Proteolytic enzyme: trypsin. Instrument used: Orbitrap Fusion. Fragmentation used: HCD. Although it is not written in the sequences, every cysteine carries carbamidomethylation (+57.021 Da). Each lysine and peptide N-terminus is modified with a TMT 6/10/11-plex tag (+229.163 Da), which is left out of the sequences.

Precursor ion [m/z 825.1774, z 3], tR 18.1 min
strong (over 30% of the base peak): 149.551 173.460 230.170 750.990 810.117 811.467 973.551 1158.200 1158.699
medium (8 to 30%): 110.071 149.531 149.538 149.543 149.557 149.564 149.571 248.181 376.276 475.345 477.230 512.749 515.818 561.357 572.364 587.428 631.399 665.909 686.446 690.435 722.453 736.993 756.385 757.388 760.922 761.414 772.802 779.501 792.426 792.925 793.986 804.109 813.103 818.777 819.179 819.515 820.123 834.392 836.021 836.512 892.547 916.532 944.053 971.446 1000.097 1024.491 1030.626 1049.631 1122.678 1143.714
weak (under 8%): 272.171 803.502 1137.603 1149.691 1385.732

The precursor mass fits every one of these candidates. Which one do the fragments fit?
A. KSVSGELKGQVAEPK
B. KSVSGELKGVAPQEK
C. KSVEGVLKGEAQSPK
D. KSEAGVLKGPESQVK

D = KSEAGVLKGPESQVK.

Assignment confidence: high, 99%
Annotated peaks:
230.170  whole tag
376.276  y1+
475.345  y2+
515.818  b6++
572.364  b7++
587.428  b1+
665.909  y8++
690.435  y4+
722.453  y9++
750.990  b8++
779.501  b9++
803.502  b3+
819.179  prec-H2O+++
819.515  prec-H2O+++ iso1
836.021  y12++
892.547  b11++
916.532  y6+
944.053  y14++
973.551  y7+
1000.097  b13++
1030.626  b6+
1049.631  b14++
1143.714  b7+